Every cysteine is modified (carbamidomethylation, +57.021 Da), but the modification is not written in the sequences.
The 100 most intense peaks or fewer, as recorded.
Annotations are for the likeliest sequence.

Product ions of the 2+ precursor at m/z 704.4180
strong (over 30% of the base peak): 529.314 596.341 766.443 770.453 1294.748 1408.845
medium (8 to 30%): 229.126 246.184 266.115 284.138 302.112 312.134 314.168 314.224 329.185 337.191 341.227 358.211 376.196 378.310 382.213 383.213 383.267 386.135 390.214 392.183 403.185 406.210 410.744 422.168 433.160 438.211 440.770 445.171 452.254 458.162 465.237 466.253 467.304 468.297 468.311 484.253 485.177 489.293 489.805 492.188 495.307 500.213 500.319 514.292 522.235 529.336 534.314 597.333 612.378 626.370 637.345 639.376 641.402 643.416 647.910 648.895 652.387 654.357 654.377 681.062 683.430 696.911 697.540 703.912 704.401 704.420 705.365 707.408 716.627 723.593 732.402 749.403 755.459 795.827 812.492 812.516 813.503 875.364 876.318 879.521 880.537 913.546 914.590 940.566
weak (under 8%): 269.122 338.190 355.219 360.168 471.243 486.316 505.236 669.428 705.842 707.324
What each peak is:
246.18 → y2 +VK
529.31 → y4 +PW
812.49 → y7 +GLL
913.55 → y8 +T
1294.75 → y12
382.21 → b4
596.34 → b6 +IT
766.44 → b8 +GL
879.52 → b9 +L
639.38 → y12-NH3^2
749.40 → b8-NH3
704.42 → p^2
269.12 → internal PNG
Sequence: LPNGITGLLPWVK (prob. 99%)
Modifications: none
Chemical formula: C68H110N16O16
Calculated mass: 1406.8286 Da
Bonds covered: 7 of 12
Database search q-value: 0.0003
Observed mass: 1406.821 Da
Residues the ladder does not order: P2-G4, G7-L8, P10-W11, V12-K13

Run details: Proteolysis was carried out with trypsin. The peptides were measured on timsTOF Pro.